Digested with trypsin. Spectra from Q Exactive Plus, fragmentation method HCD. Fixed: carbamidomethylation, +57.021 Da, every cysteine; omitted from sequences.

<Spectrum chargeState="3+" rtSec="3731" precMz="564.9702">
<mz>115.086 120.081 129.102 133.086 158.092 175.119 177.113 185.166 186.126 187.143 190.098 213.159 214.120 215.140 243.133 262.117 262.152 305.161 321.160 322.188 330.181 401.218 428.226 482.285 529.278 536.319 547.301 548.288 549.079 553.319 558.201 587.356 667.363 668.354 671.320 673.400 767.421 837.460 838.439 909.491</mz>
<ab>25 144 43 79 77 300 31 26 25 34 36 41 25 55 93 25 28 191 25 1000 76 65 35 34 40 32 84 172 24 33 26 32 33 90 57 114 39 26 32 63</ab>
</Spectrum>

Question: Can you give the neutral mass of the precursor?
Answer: It comes to 1691.889 Da, via (m/z − 1.00728) × 3.

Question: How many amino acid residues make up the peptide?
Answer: It has 17 residues.

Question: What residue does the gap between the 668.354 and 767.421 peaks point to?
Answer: With a residue mass of 99.068, valine (V) matches the gap of 99.067.

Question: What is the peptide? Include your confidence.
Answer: CPSIAAAIAAVN[+0.9840]ALHGR [0.85]

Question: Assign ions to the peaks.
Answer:
* 158.09 = y1-NH3+
* 175.12 = y1+
* 214.12 = int(AAA)
* 322.19 = int(ALH)
* 482.29 = y4+
* 547.30 = y11++
* 553.32 = y5+
* 668.35 = y6+
* 671.32 = b7+
* 767.42 = y7+
* 838.44 = y8+
* 909.49 = y9+

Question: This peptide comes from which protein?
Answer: RNA-binding protein 39 (RBM39, Q14498), residues 478 to 494.

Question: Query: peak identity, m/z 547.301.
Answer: That peak, m/z 547.301, is y11++: the last 11 residues (AIAAVNALHGR), charge 2+.